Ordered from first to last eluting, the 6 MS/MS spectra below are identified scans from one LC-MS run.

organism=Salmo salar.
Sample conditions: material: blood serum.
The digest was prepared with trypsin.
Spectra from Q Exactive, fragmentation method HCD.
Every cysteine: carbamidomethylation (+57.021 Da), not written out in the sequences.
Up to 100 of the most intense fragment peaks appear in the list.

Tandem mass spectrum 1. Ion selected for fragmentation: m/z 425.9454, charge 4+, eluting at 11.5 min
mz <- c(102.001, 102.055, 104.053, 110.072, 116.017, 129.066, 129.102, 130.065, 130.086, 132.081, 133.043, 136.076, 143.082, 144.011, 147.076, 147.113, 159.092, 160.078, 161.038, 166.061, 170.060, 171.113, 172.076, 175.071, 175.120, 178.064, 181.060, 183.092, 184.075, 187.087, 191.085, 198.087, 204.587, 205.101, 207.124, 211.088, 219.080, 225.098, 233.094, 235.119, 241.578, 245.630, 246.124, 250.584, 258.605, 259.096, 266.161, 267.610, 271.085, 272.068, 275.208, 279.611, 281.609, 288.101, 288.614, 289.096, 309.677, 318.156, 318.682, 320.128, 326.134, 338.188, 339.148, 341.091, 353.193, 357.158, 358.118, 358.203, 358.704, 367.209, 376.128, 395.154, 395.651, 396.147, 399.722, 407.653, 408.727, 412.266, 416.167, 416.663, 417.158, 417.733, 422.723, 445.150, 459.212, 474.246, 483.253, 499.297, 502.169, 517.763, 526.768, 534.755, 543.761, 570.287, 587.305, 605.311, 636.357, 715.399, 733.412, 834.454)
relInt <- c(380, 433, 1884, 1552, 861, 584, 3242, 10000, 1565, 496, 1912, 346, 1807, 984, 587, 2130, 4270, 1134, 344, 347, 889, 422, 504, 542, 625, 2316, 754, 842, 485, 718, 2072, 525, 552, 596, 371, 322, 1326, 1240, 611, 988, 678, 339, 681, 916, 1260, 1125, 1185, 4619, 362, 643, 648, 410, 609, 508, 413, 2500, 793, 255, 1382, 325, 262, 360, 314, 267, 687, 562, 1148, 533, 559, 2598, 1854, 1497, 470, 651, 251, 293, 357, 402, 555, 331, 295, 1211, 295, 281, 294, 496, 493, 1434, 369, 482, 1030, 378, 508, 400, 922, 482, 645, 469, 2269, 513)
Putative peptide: CQSWSSMTPHSHKK [secure, 99%]
Calculated mass: 1699.7559 Da
Mass error: -2.0 ppm
Cleavages seen: 12 of 13
Measured neutral mass: 1699.752 Da
Stretches of unproven order: C1-Q2
Assigned peaks: 147.11 [y1] | 275.21 [y2] | 412.27 [y3] | 499.30 [y4] | 636.36 [y5] | 318.68 [y5^2+] | 733.41 [y6] | 367.21 [y6^2+] | 834.45 [y7] | 417.73 [y7^2+] | 483.25 [y8^2+] | 526.77 [y9^2+] | 570.29 [y10^2+] | 289.10 [b2] | 376.13 [b3] | 129.10 [y1-H2O] | 130.09 [y1-NH3] | 309.68 [y5-H2O^2+] | 715.40 [y6-H2O] | 358.20 [y6-H2O^2+] | 408.73 [y7-H2O^2+] | 474.25 [y8-H2O^2+] | 517.76 [y9-H2O^2+] | 271.09 [b2-H2O] | 272.07 [b2-NH3] | 358.12 [b3-H2O] | 133.04 [a1] | 320.13 [internal SMT] | 353.19 [internal SHK] | 459.21 [internal PHSH] | 587.31 [internal PHSHK] | 104.05 [imm. M] | 110.07 [imm. H] | 159.09 [imm. W]

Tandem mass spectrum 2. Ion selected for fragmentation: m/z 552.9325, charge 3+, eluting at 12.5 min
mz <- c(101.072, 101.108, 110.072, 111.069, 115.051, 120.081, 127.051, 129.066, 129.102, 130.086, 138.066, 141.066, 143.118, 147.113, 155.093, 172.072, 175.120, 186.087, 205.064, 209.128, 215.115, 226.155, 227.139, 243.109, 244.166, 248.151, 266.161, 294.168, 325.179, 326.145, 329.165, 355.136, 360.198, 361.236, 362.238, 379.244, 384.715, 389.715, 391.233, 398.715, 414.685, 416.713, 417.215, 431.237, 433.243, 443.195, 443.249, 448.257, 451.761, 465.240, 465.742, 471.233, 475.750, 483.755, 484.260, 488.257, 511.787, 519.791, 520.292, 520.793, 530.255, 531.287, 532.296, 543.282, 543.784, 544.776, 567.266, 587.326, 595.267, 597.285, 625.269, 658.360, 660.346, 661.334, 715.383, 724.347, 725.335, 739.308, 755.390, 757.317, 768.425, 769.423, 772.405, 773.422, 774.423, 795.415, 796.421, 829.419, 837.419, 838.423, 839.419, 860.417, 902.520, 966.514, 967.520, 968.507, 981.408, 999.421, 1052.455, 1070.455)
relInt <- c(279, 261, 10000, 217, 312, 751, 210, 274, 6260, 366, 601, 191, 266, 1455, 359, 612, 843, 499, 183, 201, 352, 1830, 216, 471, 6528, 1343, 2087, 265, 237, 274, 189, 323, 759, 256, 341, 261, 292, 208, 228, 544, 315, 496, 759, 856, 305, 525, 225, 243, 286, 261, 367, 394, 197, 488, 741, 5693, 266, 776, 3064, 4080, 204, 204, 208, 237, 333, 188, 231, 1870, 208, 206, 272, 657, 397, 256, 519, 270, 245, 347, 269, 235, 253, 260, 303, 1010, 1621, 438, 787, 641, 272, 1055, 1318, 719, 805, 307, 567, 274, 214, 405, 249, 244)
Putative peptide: GGGSGGGGGVGGAGGGAVGAGQR [secure, 99%]
Calculated mass: 1655.7724 Da
Mass error: +2.0 ppm
Cleavages seen: 12 of 22
Measured neutral mass: 1655.776 Da
Stretches of unproven order: S4-G12, G21-Q22
Assigned peaks: 175.12 [y1] | 360.20 [y3] | 431.24 [y4] | 488.26 [y5] | 587.33 [y6] | 294.17 [y6^2+] | 658.36 [y7] | 715.38 [y8] | 772.41 [y9] | 829.42 [y10] | 115.05 [b2] | 172.07 [b3] | 757.32 [b12] | 999.42 [b16] | 1070.46 [b17] | 471.23 [y5-NH3] | 755.39 [y9-NH3] | 355.14 [b6-H2O] | 625.27 [b10-H2O] | 739.31 [b12-H2O] | 981.41 [b16-H2O] | 1052.46 [b17-H2O] | 186.09 [internal GGA] | 243.11 [internal GGAG] | 101.07 [imm. Q]

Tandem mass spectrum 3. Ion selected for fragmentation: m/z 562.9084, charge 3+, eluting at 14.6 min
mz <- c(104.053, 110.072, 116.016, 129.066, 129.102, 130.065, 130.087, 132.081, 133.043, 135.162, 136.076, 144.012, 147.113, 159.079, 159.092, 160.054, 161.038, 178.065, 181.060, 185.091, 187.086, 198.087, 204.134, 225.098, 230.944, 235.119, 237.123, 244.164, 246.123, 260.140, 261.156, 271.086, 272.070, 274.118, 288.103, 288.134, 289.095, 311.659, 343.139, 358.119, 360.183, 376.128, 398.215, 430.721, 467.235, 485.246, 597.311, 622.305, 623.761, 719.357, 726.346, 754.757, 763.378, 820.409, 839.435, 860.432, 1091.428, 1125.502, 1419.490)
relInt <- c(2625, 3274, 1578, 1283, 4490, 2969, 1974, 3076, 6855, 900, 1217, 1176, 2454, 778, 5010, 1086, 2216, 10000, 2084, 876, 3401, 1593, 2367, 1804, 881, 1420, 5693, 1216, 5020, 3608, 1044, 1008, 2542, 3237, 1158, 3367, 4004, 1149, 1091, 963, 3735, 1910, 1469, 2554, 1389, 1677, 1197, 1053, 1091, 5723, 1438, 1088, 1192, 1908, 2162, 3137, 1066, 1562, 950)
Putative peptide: CQSWSSMTPHSHNK [secure, 99%]
Calculated mass: 1685.7039 Da
Mass error: -0.3 ppm
Cleavages seen: 10 of 13
Measured neutral mass: 1685.703 Da
Stretches of unproven order: C1-Q2, S5-M7
Assigned peaks: 147.11 [y1] | 261.16 [y2] | 398.22 [y3] | 485.25 [y4] | 622.31 [y5] | 311.66 [y5^2+] | 719.36 [y6] | 360.18 [y6^2+] | 820.41 [y7] | 1125.50 [y10] | 289.10 [b2] | 376.13 [b3] | 129.10 [y1-H2O] | 130.09 [y1-NH3] | 467.24 [y4-H2O] | 271.09 [b2-H2O] | 272.07 [b2-NH3] | 358.12 [b3-H2O] | 133.04 [a1] | 104.05 [imm. M] | 110.07 [imm. H] | 159.09 [imm. W]

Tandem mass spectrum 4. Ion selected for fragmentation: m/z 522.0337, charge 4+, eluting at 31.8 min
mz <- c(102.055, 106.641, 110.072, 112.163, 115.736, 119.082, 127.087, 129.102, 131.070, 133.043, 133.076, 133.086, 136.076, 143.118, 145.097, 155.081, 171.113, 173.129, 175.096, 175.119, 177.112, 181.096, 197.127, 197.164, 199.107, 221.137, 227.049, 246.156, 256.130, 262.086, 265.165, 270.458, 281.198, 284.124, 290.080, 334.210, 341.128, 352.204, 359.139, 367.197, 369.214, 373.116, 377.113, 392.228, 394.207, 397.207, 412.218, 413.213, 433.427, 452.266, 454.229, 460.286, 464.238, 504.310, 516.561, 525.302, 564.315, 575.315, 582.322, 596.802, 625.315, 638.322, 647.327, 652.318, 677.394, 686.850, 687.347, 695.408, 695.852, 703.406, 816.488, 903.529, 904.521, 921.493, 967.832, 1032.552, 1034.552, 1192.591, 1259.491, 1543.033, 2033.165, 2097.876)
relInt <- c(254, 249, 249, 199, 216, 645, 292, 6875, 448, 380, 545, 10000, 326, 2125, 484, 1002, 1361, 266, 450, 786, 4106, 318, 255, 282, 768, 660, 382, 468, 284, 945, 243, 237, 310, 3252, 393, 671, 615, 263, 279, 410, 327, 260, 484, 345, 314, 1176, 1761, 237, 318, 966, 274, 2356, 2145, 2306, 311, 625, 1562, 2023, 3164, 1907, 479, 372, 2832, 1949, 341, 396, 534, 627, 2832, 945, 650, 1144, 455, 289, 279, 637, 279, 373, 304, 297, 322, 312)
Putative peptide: GLKPGELPTCESLKDTIAR [probable, 90%]
Calculated mass: 2084.0936 Da
Mass error: +5.8 ppm
Cleavages seen: 13 of 18
Measured neutral mass: 2084.106 Da
Stretches of unproven order: G1-L2, K3-E6, T16-I17
Assigned peaks: 175.12 [y1] | 246.16 [y2] | 460.29 [y4] | 575.32 [y5] | 703.41 [y6] | 352.20 [y6^2+] | 816.49 [y7] | 903.53 [y8] | 452.27 [y8^2+] | 1032.55 [y9] | 1192.59 [y10] | 596.80 [y10^2+] | 647.33 [y11^2+] | 695.85 [y12^2+] | 464.24 [y12^3+] | 171.11 [b2] | 582.32 [b6] | 695.41 [b7] | 638.32 [y11-H2O^2+] | 686.85 [y12-H2O^2+] | 687.35 [y12-NH3^2+] | 281.20 [b3-H2O] | 564.32 [b6-H2O] | 677.39 [b7-H2O] | 143.12 [a2] | 284.12 [internal PGE] | 341.13 [internal PTC-H2O] | 359.14 [internal PTC] | 377.11 [internal CES] | 397.21 [internal PGEL] | 412.22 [internal KPGE] | 102.06 [imm. E] | 133.04 [imm. C(cam)]

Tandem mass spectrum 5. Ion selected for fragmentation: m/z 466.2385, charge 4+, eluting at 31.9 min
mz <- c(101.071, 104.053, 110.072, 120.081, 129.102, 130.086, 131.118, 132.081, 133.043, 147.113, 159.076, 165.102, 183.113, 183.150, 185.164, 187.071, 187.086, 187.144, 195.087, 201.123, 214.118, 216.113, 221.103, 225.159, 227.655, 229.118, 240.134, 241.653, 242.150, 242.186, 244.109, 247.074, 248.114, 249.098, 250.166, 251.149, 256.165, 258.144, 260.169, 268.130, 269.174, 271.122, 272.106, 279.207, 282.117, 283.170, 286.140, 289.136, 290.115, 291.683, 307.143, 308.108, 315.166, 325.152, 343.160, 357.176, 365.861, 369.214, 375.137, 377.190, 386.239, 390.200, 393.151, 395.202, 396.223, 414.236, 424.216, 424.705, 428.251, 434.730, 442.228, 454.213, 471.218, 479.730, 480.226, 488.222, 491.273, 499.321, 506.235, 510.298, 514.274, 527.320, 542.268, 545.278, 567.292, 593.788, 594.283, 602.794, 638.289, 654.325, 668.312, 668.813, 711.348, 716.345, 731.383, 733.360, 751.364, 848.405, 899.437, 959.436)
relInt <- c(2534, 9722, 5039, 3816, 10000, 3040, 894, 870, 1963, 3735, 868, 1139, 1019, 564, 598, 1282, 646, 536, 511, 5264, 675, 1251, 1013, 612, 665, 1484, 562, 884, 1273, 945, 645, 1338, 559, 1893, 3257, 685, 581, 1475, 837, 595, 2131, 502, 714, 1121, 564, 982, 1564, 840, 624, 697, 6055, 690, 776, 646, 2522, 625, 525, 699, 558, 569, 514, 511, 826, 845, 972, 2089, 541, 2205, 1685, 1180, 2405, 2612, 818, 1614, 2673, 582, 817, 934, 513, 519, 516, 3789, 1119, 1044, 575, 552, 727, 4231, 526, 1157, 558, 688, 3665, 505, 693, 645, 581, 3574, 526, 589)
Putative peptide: LKGEVMDLQHGSLFCK [secure, 99%]
Calculated mass: 1860.9226 Da
Mass error: +1.2 ppm
Cleavages seen: 12 of 15
Measured neutral mass: 1860.925 Da
Stretches of unproven order: L1-K2, G3-E4, L8-Q9
Assigned peaks: 147.11 [y1] | 307.14 [y2] | 454.21 [y3] | 567.29 [y4] | 654.33 [y5] | 711.35 [y6] | 848.41 [y7] | 424.71 [y7^2+] | 545.28 [y9^2+] | 602.79 [y10^2+] | 668.31 [y11^2+] | 242.19 [b2] | 428.25 [b4] | 527.32 [b5] | 129.10 [y1-H2O] | 130.09 [y1-NH3] | 290.12 [y2-NH3] | 959.44 [y8-NH3] | 479.73 [y8-H2O^2+] | 480.23 [y8-NH3^2+] | 593.79 [y10-H2O^2+] | 594.28 [y10-NH3^2+] | 225.16 [b2-NH3] | 510.30 [b5-NH3] | 434.73 [b8-H2O^2+] | 499.32 [a5] | 159.08 [internal GE-CO] | 183.11 [internal SL-H2O] | 187.07 [internal GE] | 195.09 [internal HG] | 201.12 [internal SL] | 229.12 [internal EV] | 240.13 [internal GSL-H2O] | 242.15 [internal LQ] | 247.07 [internal MD] | 258.14 [internal GSL] | 268.13 [internal GEV-H2O] | 282.12 [internal HGS] | 286.14 [internal GEV] | 308.11 [internal FC] | 315.17 [internal KGE] | 357.18 [internal DLQ] | 395.20 [internal HGSL] | 414.24 [internal KGEV] | 101.07 [imm. Q] | 104.05 [imm. M] | 110.07 [imm. H] | 120.08 [imm. F] | 133.04 [imm. C(cam)] | 668.81 [y11^2+ M+1]

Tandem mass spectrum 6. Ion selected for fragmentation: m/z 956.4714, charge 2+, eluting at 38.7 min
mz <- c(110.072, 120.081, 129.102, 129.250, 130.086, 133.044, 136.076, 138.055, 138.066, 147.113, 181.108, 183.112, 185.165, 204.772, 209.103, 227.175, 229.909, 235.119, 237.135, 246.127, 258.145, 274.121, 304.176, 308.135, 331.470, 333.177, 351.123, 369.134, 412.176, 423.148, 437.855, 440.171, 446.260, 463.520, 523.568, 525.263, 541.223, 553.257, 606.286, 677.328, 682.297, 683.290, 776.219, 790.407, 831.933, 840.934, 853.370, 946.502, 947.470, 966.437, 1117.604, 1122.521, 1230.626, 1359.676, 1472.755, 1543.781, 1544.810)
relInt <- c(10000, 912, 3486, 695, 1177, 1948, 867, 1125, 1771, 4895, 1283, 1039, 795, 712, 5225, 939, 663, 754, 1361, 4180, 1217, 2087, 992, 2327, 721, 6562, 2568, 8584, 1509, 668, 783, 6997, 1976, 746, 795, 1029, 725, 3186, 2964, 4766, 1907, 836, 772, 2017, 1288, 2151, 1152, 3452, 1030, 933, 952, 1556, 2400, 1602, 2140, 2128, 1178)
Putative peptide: CAHALENGLGVIACIGEK [secure, 99%]
Calculated mass: 1910.9343 Da
Mass error: -3.1 ppm
Cleavages seen: 13 of 17
Measured neutral mass: 1910.928 Da
Stretches of unproven order: C1-A2, N7-G8, G10-V11, G16-E17
Assigned peaks: 147.11 [y1] | 333.18 [y3] | 446.26 [y4] | 606.29 [y5] | 677.33 [y6] | 790.41 [y7] | 946.50 [y9] | 1359.68 [y13] | 1472.76 [y14] | 840.93 [y16^2+] | 369.13 [b3] | 440.17 [b4] | 553.26 [b5] | 682.30 [b6] | 853.37 [b8] | 966.44 [b9] | 1122.52 [b11] | 129.10 [y1-H2O] | 130.09 [y1-NH3] | 258.15 [y2-H2O] | 831.93 [y16-H2O^2+] | 351.12 [b3-H2O] | 133.04 [a1] | 412.18 [a4] | 525.26 [a5] | 947.47 [precursor-H2O^2+] | 181.11 [internal AH-CO] | 209.10 [internal AH] | 246.13 [internal CI-CO] | 274.12 [internal CI] | 110.07 [imm. H]